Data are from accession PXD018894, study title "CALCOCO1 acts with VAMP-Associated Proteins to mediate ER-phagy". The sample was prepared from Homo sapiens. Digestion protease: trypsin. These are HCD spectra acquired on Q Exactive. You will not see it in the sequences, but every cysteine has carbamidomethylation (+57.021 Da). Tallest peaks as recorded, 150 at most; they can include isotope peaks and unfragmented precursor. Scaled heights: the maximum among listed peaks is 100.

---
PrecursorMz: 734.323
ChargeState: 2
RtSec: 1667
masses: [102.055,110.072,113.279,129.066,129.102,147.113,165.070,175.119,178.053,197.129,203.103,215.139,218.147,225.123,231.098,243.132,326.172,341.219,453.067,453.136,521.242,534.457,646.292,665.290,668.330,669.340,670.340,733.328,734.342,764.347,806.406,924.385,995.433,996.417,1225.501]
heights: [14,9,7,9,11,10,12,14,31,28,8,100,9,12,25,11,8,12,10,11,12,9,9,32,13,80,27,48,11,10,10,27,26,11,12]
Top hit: EITEACVGSCE[Methyl]AK
Estimated confidence: strong
Elemental formula: C58H98N16O24S2
Theoretical neutral mass: 1466.6381 Da
Explained intensity: 46%
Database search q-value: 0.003
Protein's organism: Homo sapiens
Measured neutral mass: 1466.631 Da
Assigned peaks:
a2	215.14
y6	665.29
y8	924.39
y9	995.43
internal-TE	231.10
a1	102.06
y4	521.24
y11	1225.50
b2-18	225.12
b2	243.13
y1-18	129.10
y7	764.35
y1	147.11
y2	218.15
b3-18	326.17